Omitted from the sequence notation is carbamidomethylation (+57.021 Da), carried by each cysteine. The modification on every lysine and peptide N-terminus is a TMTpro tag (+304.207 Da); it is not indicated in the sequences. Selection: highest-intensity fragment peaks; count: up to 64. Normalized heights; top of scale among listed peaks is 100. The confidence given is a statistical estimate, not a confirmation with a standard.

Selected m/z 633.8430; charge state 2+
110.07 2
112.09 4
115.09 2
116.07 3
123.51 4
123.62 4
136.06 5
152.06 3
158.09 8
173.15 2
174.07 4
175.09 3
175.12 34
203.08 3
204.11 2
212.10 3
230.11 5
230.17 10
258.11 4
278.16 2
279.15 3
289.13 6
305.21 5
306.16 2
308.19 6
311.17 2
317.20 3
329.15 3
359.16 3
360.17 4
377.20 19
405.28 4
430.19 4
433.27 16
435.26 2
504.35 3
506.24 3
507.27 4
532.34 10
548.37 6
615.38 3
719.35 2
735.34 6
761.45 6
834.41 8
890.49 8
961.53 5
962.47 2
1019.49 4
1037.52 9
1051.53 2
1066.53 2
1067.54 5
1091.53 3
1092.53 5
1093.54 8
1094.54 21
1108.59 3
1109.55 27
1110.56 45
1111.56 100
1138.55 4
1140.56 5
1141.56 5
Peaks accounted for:
175.12 y1 +R
306.16 y2 +M
377.20 y3 +A
506.24 y4 +E
735.34 y6 +TQ
834.41 y7 +V
433.27 b1 +Q
532.34 b2 +V
761.45 b4 +TQ
890.49 b5 +E
961.53 b6 +A
158.09 y1-NH3
289.13 y2-NH3
360.17 y3-NH3
615.38 b3-H2O
405.28 a1
504.35 a2
329.15 int(QEA)
359.16 int(TQE)
430.19 int(TQEA)
112.09 imm. R-NH3
305.21 intact tag
Plausible peptides: {"QVTQEAMR": "secure"}
Modifications: only the fixed ones
Chemical formula: C46[13C]7H92N14[15N]2O17S
Error: -0.6 ppm
Intensity explained: 32%
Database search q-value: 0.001
Source protein: Isoform 2 of Titin (TTN, Q8WZ42-2)
Protein positions: 549-556
Observed mass: 1265.671 Da

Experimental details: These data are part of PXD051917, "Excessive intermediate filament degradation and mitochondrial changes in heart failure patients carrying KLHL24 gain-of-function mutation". The sample was prepared from Homo sapiens. Cleavage enzyme: trypsin. Instrument: Orbitrap Exploris 480 (fragmentation by HCD).